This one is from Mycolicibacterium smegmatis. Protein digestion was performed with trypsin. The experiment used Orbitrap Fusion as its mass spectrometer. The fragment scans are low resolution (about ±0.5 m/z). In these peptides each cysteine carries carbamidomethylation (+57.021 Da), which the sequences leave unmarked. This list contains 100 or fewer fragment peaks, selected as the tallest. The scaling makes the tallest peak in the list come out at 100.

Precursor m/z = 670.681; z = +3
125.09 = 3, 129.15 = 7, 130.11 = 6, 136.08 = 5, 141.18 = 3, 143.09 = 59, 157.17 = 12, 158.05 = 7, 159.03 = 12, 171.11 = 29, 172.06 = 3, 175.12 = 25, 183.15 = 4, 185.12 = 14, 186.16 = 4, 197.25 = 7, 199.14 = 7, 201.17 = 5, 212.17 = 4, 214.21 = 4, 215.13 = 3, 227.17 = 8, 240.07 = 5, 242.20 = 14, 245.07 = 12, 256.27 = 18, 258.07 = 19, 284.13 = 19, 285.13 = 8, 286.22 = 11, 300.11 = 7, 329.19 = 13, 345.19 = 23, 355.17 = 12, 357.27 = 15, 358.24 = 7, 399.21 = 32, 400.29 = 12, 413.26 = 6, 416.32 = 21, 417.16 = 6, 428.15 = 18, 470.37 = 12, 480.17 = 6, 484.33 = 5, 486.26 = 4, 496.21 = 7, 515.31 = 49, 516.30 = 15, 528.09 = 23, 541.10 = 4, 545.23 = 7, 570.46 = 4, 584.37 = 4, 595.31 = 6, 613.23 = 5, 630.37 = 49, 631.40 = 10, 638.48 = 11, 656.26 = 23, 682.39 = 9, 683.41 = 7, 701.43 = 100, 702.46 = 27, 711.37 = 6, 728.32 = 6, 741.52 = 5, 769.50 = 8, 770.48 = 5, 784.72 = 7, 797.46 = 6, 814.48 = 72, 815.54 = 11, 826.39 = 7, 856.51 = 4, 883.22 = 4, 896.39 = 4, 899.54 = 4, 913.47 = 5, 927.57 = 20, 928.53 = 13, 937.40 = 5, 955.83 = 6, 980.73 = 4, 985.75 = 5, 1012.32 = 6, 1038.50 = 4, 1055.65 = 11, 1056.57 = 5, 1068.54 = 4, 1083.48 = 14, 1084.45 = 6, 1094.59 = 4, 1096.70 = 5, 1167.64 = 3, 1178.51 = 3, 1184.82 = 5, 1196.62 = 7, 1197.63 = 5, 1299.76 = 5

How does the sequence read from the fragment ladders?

The precursor at m/z 670.681, charge 3+, has a neutral mass of 2009.021 Da.

The y series goes from the C-terminus, and its starting value is water plus a proton (19.018):
y1 175.12: +156.10 = R
y3 345.19: +170.07 = a gap consistent with A + V, or G + L/I
y4 416.32: +71.13 = A
y5 515.31: +98.99 = V
y6 630.37: +115.06 = D
y7 701.43: +71.06 = A
y8 814.48: +113.05 = L/I
y9 927.57: +113.09 = L/I
y10 1055.65: +128.08 = K/Q
y12 1299.76: +244.11 = a gap consistent with D + E, or F + P, or L/I + M, or M(+15.99) + P
From: last y ion; to: whole peptide (MH+); difference: 710.27 = a gap that this step does not resolve

The b series is read from the N-terminus and starts from a proton (1.007):
b2 171.11: +170.10 = a gap consistent with A + V, or G + L/I
b3 242.20: +71.09 = A
b4 357.27: +115.07 = D
b5 428.15: +70.88 = A
b7 711.37: +283.22 = a gap consistent with P + W
b8 826.39: +115.02 = D
b10 1083.48: +257.09 = a gap consistent with A + W, or C(+57.02) + P, or E + K/Q, or R + T
b11 1196.62: +113.14 = L/I

From b 826.39, y 1055.65 and the neutral mass: 129.00 = E

From these steps alone: {170.10}ADA{283.22}DE(K/Q)LLADVA{170.07}R. L = Leu or Ile.

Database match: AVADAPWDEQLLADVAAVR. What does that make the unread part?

- AV: calculated 170.106, observed 170.10
- PW: calculated 283.132, observed 283.22
- AV: calculated 170.106, observed 170.07
Whole peptide: calculated 2009.022 Da, measured 2009.021.

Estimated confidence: secure, 99%
Fragment matches: 143.09 [a2]; 157.17 [y1-H2O]; 159.03 [imm. W]; 171.11 [b2]; 175.12 [y1]; 214.21 [a3]; 242.20 [b3]; 256.27 [y2-H2O]; 329.19 [a4]; 345.19 [y3]; 357.27 [b4]; 399.21 [y4-NH3]; 416.32 [y4]; 417.16 [y4 M+1]; 428.15 [b5]; 515.31 [y5]; 516.30 [y5 M+1]; 630.37 [y6]; 631.40 [y6 M+1]; 701.43 [y7]; 702.46 [y7 M+1]; 711.37 [b7]; 797.46 [y8-NH3]; 814.48 [y8]; 815.54 [y8 M+1]; 826.39 [b8]; 927.57 [y9]; 928.53 [y9 M+1]; 937.40 [b9-H2O]; 1055.65 [y10]; 1056.57 [y10 M+1]; 1083.48 [b10]; 1084.45 [b10 M+1]; 1167.64 [y11-NH3]; 1178.51 [b11-H2O]; 1196.62 [b11]; 1197.63 [b11 M+1]; 1299.76 [y12]